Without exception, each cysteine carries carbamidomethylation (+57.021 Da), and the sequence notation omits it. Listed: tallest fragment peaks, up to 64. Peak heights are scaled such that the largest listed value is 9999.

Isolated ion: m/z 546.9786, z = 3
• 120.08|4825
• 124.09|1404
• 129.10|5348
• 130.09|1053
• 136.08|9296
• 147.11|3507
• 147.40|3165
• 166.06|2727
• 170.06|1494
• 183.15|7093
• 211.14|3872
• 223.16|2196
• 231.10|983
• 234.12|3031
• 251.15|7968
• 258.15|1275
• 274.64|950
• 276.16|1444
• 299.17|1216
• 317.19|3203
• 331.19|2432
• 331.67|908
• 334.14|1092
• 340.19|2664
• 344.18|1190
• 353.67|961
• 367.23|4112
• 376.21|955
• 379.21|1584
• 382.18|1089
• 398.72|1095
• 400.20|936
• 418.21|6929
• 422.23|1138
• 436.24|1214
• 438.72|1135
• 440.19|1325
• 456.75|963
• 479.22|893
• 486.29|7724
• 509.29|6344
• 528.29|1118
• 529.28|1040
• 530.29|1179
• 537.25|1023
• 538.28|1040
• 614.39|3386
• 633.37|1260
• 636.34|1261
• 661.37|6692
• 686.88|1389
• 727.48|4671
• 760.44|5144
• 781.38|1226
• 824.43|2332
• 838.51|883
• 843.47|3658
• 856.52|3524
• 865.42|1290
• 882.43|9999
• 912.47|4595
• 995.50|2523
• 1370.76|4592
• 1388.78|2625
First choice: LHQGLSFELKPIEK
Probability: 0.99
Mods: none | Monoisotopic mass: 1637.9141 Da | Error: -0.1 ppm | Precursor neutral mass: 1637.914 Da | Stretches of unproven order: L5-S6, P11-I12
Assigned peaks:
• 120.08|4825 [F immonium]
• 124.09|1404 [none]
• 129.10|5348 [y1-H2O]
• 130.09|1053 [y1-NH3]
• 136.08|9296 [none]
• 147.11|3507 [y1]
• 147.40|3165 [none]
• 166.06|2727 [none]
• 170.06|1494 [none]
• 183.15|7093 [none]
• 211.14|3872 [none]
• 223.16|2196 [a2]
• 231.10|983 [none]
• 234.12|3031 [none]
• 251.15|7968 [b2]
• 258.15|1275 [y2-H2O]
• 274.64|950 [none]
• 276.16|1444 [y2]
• 299.17|1216 [int. QGL]
• 317.19|3203 [none]
• 331.19|2432 [none]
• 331.67|908 [none]
• 334.14|1092 [none]
• 340.19|2664 [int. PIE]
• 344.18|1190 [none]
• 353.67|961 [none]
• 367.23|4112 [none]
• 376.21|955 [none]
• 379.21|1584 [b3]
• 382.18|1089 [none]
• 398.72|1095 [none]
• 400.20|936 [none]
• 418.21|6929 [none]
• 422.23|1138 [none]
• 436.24|1214 [b4]
• 438.72|1135 [none]
• 440.19|1325 [none]
• 456.75|963 [none]
• 479.22|893 [none]
• 486.29|7724 [y4]
• 509.29|6344 [y13+++]
• 528.29|1118 [none]
• 529.28|1040 [none]
• 530.29|1179 [none]
• 537.25|1023 [none]
• 538.28|1040 [none]
• 614.39|3386 [y5]
• 633.37|1260 [none]
• 636.34|1261 [b6]
• 661.37|6692 [none]
• 686.88|1389 [none]
• 727.48|4671 [y6]
• 760.44|5144 [none]
• 781.38|1226 [none]
• 824.43|2332 [none]
• 838.51|883 [y7-H2O]
• 843.47|3658 [none]
• 856.52|3524 [y7]
• 865.42|1290 [none]
• 882.43|9999 [none]
• 912.47|4595 [b8]
• 995.50|2523 [none]
• 1370.76|4592 [y12-H2O]
• 1388.78|2625 [y12]

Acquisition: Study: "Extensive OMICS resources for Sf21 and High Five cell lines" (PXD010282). The study's record names Spodoptera frugiperda and Trichoplusia ni. The sample: strain: High Five; material: cells; extract: tryptic peptides, high pH reversed-phase prefractionated; method: MaxQuant Andromeda peak list, HCD FTMS. Protease: trypsin. The peak lists were processed by MaxQuant, which moves fragments of known charge to their 1+ m/z.